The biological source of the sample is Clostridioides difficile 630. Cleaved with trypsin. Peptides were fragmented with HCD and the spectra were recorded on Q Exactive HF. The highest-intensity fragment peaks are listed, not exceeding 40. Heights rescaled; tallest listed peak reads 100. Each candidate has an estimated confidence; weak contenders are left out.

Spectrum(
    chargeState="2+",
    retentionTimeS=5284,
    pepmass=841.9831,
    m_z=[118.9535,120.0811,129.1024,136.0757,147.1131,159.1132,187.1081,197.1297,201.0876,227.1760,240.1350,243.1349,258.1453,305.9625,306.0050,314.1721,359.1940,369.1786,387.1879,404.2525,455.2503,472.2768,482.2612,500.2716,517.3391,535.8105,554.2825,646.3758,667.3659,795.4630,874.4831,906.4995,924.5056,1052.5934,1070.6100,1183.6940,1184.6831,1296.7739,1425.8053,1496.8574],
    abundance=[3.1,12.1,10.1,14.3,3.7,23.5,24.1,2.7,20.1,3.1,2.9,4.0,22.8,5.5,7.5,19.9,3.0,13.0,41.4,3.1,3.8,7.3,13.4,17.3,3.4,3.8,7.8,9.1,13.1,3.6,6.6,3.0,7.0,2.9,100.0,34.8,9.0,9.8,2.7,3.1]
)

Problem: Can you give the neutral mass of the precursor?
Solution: M = (m/z − 1.00728) × 2 = 1681.952 Da.

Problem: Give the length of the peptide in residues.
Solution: It contains 15 residues.

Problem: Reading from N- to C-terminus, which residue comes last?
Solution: K = lysine.

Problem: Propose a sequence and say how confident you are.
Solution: SVAEILPVLDELKEK, high

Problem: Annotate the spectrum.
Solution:
y1+ 147.11
y3+ 404.25
y4+ 517.34
y5+ 646.38
y7+ 874.48
y9+ 1070.61
y9++ 535.81
y10+ 1183.69
y11+ 1296.77
y13+ 1496.86
b2+ 187.11
b3+ 258.15
b4+ 387.19
b5+ 500.27
y1-H2O+ 129.10
y9-H2O+ 1052.59
b3-H2O+ 240.14
b4-H2O+ 369.18
b5-H2O+ 482.26
a2+ 159.11
a4+ 359.19
a5+ 472.28
int(PV) 197.13
int(AE) 201.09
int(IL) 227.18
int(EI) 243.13
int(AEI) 314.17
int(PVLDE) 554.28
int(PVLDEL) 667.37

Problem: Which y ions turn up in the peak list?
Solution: y1, y3, y4, y5, y7, y9, y10, y11 and y13.

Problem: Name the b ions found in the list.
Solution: b2, b3, b4 and b5.